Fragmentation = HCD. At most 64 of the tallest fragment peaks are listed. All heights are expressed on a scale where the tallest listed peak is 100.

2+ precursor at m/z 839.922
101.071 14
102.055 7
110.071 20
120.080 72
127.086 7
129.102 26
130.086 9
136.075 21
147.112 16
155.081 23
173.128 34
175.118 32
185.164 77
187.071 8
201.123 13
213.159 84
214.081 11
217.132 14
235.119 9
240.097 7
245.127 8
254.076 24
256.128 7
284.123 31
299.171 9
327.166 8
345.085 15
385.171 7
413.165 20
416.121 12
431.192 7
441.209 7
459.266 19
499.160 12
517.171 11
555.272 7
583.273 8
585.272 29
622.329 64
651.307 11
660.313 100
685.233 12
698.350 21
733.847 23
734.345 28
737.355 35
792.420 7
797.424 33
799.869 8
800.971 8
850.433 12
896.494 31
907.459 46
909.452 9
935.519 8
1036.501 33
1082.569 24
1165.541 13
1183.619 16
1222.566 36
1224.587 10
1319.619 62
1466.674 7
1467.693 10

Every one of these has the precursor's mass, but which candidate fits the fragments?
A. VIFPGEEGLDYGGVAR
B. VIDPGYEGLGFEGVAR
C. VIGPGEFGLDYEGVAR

Option A.

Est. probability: 99%
Fragment matches:
102.06: imm E
120.08: imm F
127.09: PG-CO internal
136.08: imm Y
155.08: PG internal
175.12: y1
185.16: a2
187.07: GE internal
213.16: b2
217.13: FP-CO internal
245.13: FP internal
284.12: PGE internal
413.17: PGEE internal
431.19: FPGE internal
459.27: y5
583.27: y11(2+)
622.33: y6
651.31: y13-H2O(2+)
660.31: y13(2+)
733.85: y14(2+)
734.35: y14(2+) iso1
737.36: y7
850.43: y8
907.46: y9
1036.50: y10
1165.54: y11
1222.57: y12
1319.62: y13
1466.67: y14